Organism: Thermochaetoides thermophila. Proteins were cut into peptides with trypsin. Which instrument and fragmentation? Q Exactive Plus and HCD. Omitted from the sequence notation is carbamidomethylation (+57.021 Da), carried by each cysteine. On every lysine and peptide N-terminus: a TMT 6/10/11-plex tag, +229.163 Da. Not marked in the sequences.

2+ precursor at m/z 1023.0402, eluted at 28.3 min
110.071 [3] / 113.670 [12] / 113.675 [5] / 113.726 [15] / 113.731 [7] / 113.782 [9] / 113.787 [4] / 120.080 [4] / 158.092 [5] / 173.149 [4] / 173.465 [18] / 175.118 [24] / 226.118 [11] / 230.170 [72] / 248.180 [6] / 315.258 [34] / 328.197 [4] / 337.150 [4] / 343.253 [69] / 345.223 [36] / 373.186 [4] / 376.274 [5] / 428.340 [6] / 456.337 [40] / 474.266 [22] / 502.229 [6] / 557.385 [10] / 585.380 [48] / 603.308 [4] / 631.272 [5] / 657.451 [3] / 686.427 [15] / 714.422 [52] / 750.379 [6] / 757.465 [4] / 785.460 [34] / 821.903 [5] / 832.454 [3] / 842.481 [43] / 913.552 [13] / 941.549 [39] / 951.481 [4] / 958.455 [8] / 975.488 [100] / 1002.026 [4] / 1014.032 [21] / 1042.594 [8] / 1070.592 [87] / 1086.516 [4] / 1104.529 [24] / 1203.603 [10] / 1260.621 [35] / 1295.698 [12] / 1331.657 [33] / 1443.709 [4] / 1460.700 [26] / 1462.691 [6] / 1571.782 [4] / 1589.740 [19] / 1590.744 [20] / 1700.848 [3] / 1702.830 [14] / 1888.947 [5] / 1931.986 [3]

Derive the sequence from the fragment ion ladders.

The neutral mass is 2044.066 Da for the 2+ precursor at m/z 1023.0402.

y series, C-terminal end first, starting from the mass of water plus a proton (19.018):
y1 175.118: +156.100 = R
y3 345.223: +170.105 = a gap that fits A + V, or G + L/I (order open)
y4 474.266: +129.043 = E
y5 603.308: +129.042 = E
y6 750.379: +147.071 = F
y8 975.488: +225.109 = a gap that fits P + Q (order open)
y9 1104.529: +129.041 = E
y10 1203.603: +99.074 = V
y11 1260.621: +57.018 = G
y12 1331.657: +71.036 = A
y13 1460.700: +129.043 = E
y14 1589.740: +129.040 = E
y15 1702.830: +113.090 = L/I
From the final y ion to the full peptide (MH+): 342.24 = L/I with the terminal +229.16

b ladder, read from the N-terminal end, beginning with a proton (1.007):
b1 343.253: +342.246 = L/I with the terminal +229.16
b2 456.337: +113.084 = L/I
b3 585.380: +129.043 = E
b4 714.422: +129.042 = E
b5 785.460: +71.038 = A
b6 842.481: +57.021 = G
b7 941.549: +99.068 = V
b8 1070.592: +129.043 = E
b10 1295.698: +225.106 = a gap that fits P + Q (order open)
b 1700.848: +405.150 = a gap of unknown composition
Going from the last b ion to the whole peptide (MH+ minus water): 326.21 = a gap of unknown composition

That gives LLEEAGVE[225.106]FEE[170.105]R; these steps do not settle the rest. Leu and Ile weigh the same, so both are written L.

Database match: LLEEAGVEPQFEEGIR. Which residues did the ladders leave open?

PQ weighs 225.111, for the gap of 225.106.
GI weighs 170.106, for the gap of 170.105.
Its calculated mass is 2044.068 Da, and the precursor gives 2044.066.

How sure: 0.99
Marked peaks: 120.080: imm(F); 158.092: y1-NH3; 175.118: y1; 226.118: internal PQ; 230.170: intact tag; 315.258: a1; 328.197: y3-NH3; 343.253: b1; 345.223: y3; 373.186: internal PQF; 428.340: a2; 456.337: b2; 474.266: y4; 502.229: internal EPQF; 557.385: a3; 585.380: b3; 603.308: y5; 631.272: internal PQFEE; 686.427: a4; 714.422: b4; 750.379: y6; 757.465: a5; 785.460: b5; 842.481: b6; 913.552: a7; 941.549: b7; 958.455: y8-NH3; 975.488: y8; 1014.032: precursor-H2O^2; 1042.594: a8; 1070.592: b8; 1086.516: y9-H2O; 1104.529: y9; 1203.603: y10; 1260.621: y11; 1295.698: b10; 1331.657: y12; 1460.700: y13; 1589.740: y14; 1590.744: y14 M+1; 1700.848: b13; 1702.830: y15